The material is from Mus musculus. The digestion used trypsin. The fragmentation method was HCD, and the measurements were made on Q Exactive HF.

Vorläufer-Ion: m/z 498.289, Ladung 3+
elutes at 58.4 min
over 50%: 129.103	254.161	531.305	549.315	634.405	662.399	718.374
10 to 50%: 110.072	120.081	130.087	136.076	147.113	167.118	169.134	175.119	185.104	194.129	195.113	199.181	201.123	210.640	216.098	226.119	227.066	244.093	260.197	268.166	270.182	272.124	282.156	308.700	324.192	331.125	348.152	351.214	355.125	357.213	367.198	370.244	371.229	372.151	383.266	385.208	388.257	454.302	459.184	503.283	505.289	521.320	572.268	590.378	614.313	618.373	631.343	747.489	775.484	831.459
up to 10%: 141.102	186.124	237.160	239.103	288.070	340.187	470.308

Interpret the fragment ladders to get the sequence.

Charge 3+ and m/z 498.289 put the neutral mass of the precursor at 1491.845 Da.

The y series is read from the C-terminus and starts from water plus a proton (19.018):
y1 147.113: +128.095 = K
y2 260.197: +113.084 = L/I
y3 388.257: +128.060 = Q
y4 503.283: +115.026 = D
y5 631.343: +128.060 = Q
y6 718.374: +87.031 = S
y7 831.459: +113.085 = L/I
From: last y ion; to: whole peptide (MH+); difference: 661.39 = a gap of unknown composition

b fragments, read from the N-terminus, starting with one proton (1.007):
b2 254.161: +253.154 = tentatively P + R, order unknown
b3 351.214: +97.053 = P
b5 549.315: +198.101 = tentatively P + T, order unknown
b6 662.399: +113.084 = L/I
b7 775.484: +113.085 = L/I

Partial sequence: {253.154}P{198.101}LLSQDQLK. L = Leu or Ile.

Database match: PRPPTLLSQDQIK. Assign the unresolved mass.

The gap of 253.154 is PR, calculated 253.154.
The gap of 198.101 is PT, calculated 198.100.
Its calculated mass is 1491.841 Da, and the precursor gives 1491.845.

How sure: very high, 99%
Fragment matches: 662.399 is b6, 549.315 is b5, 718.374 is y6, 254.161 is b2, 634.405 is a6, 531.305 is b5-H2O, 129.103 is y1-H2O, 216.098 is internal SQ, 521.320 is a5, 195.113 is internal PP, 147.113 is y1, 503.283 is y4, 244.093 is internal QD, 831.459 is y7, 130.087 is y1-NH3, 260.197 is y2, 371.229 is y3-NH3, 459.184 is internal SQDQ, 331.125 is internal SQD, 747.489 is a7, 614.313 is y5-NH3, 631.343 is y5, 351.214 is b3, 388.257 is y3, 370.244 is y3-H2O, 372.151 is internal QDQ, 775.484 is b7, 167.118 is internal PP-CO, 201.123 is internal LS